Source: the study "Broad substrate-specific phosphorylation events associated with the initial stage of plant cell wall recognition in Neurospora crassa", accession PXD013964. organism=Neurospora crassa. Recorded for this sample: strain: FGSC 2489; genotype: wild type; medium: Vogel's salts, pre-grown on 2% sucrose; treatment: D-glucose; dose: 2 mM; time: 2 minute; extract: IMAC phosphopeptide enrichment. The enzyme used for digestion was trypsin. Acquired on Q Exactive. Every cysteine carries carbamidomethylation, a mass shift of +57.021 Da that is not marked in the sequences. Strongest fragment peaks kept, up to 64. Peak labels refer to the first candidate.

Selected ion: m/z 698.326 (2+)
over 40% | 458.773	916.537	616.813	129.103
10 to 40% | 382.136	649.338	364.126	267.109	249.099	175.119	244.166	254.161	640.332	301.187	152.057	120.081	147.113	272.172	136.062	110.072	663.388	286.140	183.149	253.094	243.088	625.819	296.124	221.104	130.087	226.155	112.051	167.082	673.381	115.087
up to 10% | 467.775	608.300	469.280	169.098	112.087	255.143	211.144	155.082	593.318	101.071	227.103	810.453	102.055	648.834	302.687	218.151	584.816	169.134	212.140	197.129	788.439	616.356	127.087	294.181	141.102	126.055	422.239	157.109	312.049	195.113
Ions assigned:
y1 +K	147.11
y2 +P	244.17
y3 +G	301.19
b2 +EH	267.11
b3 +D	382.14
y1-H2O	129.10
y1-NH3	130.09
y2-H2O	226.16
y5-H3PO4	469.28
y7-H3PO4	663.39
y9-H3PO4	916.54
y9-H3PO4²⁺	458.77
y11-H3PO4²⁺	584.82
b2-H2O	249.10
b3-H2O	364.13
a1	102.06
parent-H3PO4²⁺	649.34
int GP-CO	127.09
int GP	155.08
int PP	195.11
int HD	253.09
int PR	254.16
immonium H	110.07
immonium R-NH3	112.09
Possible identities:
#1 EHDPRPPS[Phospho]VGPK, near certain, 99%
PTMs: phosphorylation on S8
Chemical formula: C57H91N18O21P
Cleavages seen: 5 of 11
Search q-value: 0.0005
From protein: RCM-1 (rcm-1, V5INE2)
Location: 675-686
Residues whose order the peaks leave open: E1-H2, P4-V9